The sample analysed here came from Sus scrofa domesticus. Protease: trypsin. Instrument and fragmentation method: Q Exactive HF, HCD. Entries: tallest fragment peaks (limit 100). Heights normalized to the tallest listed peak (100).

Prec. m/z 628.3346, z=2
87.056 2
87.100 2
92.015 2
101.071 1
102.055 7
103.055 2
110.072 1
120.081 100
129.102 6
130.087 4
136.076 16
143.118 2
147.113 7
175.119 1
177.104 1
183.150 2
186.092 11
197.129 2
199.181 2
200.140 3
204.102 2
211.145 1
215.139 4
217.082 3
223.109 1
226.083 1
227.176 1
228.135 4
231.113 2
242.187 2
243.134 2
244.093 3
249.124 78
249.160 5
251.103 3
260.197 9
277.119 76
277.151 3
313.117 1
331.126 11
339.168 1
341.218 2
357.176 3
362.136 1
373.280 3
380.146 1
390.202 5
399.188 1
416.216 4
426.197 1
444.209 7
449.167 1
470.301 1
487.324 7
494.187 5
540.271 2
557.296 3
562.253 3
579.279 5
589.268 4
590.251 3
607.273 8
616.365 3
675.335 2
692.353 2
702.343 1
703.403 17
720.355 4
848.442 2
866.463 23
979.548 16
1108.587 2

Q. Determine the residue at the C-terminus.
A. That is lysine (K).

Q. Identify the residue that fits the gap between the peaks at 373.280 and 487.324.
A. Taking the difference yields 114.044, in agreement with asparagine (N), residue mass 114.043.

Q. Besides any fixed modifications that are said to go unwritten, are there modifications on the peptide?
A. None to report.

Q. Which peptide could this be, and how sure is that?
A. FEIYSENILK, probability 99%

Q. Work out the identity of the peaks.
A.
* 87.056 = imm N
* 102.055 = imm E
* 120.081 = imm F
* 129.102 = y1-H2O+
* 130.087 = y1-NH3+
* 136.076 = imm Y
* 147.113 = y1+
* 199.181 = IL-CO internal
* 200.140 = NI-CO internal
* 215.139 = EI-CO internal
* 217.082 = SE internal
* 223.109 = YS-CO internal
* 226.083 = EN-H2O internal
* 227.176 = IL internal
* 228.135 = NI internal
* 242.187 = y2-H2O+
* 243.134 = EI internal
* 244.093 = EN internal
* 249.124 = a2+
* 251.103 = YS internal
* 260.197 = y2+
* 277.119 = b2+
* 313.117 = SEN-H2O internal
* 331.126 = SEN internal
* 339.168 = ENI-H2O internal
* 341.218 = NIL internal
* 357.176 = ENI internal
* 362.136 = YSE-H2O internal
* 373.280 = y3+
* 380.146 = YSE internal
* 390.202 = b3+
* 444.209 = SENI internal
* 470.301 = y4-NH3+
* 487.324 = y4+
* 494.187 = YSEN internal
* 616.365 = y5+
* 703.403 = y6+
* 866.463 = y7+
* 979.548 = y8+
* 1108.587 = y9+

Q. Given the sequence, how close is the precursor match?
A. The m/z should be 628.3321 in theory, so the error is +4.0 ppm.

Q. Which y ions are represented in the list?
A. y1, y2, y3, y4, y5, y6, y7, y8 and y9.